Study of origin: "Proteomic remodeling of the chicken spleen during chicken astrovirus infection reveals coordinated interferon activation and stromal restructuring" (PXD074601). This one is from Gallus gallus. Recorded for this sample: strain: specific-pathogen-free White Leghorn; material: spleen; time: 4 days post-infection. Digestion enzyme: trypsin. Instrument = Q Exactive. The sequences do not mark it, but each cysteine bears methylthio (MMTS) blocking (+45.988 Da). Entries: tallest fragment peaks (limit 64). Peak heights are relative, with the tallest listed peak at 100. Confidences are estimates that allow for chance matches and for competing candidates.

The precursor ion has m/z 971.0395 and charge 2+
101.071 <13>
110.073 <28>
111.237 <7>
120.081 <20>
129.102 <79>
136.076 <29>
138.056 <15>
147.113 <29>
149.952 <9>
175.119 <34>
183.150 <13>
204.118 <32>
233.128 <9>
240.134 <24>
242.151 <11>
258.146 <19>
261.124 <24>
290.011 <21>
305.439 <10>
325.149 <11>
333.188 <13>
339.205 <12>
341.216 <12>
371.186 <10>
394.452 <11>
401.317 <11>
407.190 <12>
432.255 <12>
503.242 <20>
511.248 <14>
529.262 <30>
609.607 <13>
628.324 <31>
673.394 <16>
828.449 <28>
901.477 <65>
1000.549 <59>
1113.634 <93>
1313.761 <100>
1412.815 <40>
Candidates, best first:
1. KEVGDVSILVNNAGIVTGR (very high)
Modified residues: none; Calculated mass: 1940.0691 Da; Mass error: -2.4 ppm; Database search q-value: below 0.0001
Marked peaks: y1 175.119; b2-18 240.134; internal-AGI 242.151; b2 258.146; y3 333.188; b3-18 339.205; internal-AGIV 341.216; y4 432.255; b5-18 511.248; b5 529.262; b6 628.324; y7 673.394; b8 828.449; y9 901.477; y10 1000.549; y11 1113.634; y13 1313.761; y14 1412.815